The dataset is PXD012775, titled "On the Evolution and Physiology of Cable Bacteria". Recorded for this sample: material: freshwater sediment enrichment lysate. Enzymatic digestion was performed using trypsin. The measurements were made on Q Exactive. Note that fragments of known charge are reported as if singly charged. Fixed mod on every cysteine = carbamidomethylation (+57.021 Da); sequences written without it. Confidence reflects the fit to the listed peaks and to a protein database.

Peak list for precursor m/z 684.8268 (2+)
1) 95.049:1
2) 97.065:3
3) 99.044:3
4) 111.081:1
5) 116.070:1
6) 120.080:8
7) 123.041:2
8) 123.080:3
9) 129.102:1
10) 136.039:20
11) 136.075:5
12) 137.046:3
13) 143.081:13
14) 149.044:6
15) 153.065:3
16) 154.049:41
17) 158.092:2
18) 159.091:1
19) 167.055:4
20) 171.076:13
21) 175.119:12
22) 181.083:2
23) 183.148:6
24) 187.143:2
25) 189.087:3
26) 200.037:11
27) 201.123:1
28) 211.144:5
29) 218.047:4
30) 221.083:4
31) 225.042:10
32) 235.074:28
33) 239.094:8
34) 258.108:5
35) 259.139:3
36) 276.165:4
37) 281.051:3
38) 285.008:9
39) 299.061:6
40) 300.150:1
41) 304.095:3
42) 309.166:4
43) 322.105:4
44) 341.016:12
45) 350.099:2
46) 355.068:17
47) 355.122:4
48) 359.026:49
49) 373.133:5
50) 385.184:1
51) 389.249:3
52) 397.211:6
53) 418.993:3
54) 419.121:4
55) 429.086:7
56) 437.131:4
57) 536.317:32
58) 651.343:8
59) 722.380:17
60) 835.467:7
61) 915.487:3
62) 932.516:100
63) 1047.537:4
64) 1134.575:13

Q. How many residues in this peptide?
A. 12 residues.

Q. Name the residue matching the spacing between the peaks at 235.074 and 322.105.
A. Subtraction gives 87.031, which matches the residue mass of serine (S) (87.032).

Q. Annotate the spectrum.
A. {"y1": 175.119, "y2": 276.165, "y3": 389.249, "y4": 536.317, "y5": 651.343, "y6": 722.380, "y7": 835.467, "y8": 932.516, "y9": 1047.537, "y10": 1134.575, "b2": 235.074, "b3": 322.105, "b4": 437.131, "y1-NH3": 158.092, "y2-NH3": 259.139, "y8-NH3": 915.487, "b2-CH4SO": 171.076, "b3-CH4SO": 258.108, "b3-H2O": 304.095, "b4-CH4SO": 373.133, "b4-H2O": 419.121, "PL-CO internal": 183.148, "PL internal": 211.144, "M[Oxidation]SD internal": 350.099, "imm F": 120.080}

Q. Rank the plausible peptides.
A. SM[Oxidation]SDPLADFLTR (99%)

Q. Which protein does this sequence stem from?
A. Small ribosomal subunit protein uS8 (rpsH, A0A521G4T3), residues 2 to 13.